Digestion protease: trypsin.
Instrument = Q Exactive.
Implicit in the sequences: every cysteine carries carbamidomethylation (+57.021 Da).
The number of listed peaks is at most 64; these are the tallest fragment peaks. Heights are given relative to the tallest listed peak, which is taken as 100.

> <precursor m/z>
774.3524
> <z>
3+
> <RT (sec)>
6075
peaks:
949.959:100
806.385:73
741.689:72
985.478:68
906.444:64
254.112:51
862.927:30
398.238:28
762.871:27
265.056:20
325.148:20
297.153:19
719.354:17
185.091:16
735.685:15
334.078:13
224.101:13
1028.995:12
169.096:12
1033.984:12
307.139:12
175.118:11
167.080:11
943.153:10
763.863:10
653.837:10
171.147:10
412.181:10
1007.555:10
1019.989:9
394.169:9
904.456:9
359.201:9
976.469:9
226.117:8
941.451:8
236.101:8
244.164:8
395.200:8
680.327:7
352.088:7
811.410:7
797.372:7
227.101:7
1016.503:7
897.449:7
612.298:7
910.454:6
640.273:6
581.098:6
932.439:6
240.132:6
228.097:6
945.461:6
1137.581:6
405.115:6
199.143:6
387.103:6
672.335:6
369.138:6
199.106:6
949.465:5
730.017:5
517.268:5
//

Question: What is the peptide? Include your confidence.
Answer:
#1 S[Phospho]PSASSLSSMSSVASSVSSRPSR [90%]
#2 SPS[Phospho]ASSLSSMSSVASSVSSRPSR [10%]

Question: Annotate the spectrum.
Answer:
949.959 → y19^2
806.385 → y16^2
741.689 → prec-98^3
985.478 → y20^2
906.444 → y18^2
254.112 → b3-98
862.927 → y17^2
762.871 → y15^2
265.056 → b2
325.148 → b4-98
719.354 → y14^2
185.091 → int PS
334.078 → b3-18
1028.995 → y21^2
175.118 → y1
167.080 → b2-98
653.837 → y13^2
412.181 → b5-98
1019.989 → y21-18^2
359.201 → y3
976.469 → y20-18^2
941.451 → y19-17^2
352.088 → b3
1016.503 → y10-17
612.298 → b7-98
945.461 → y9-17
405.115 → b4-18
672.335 → y6-17
517.268 → y10^2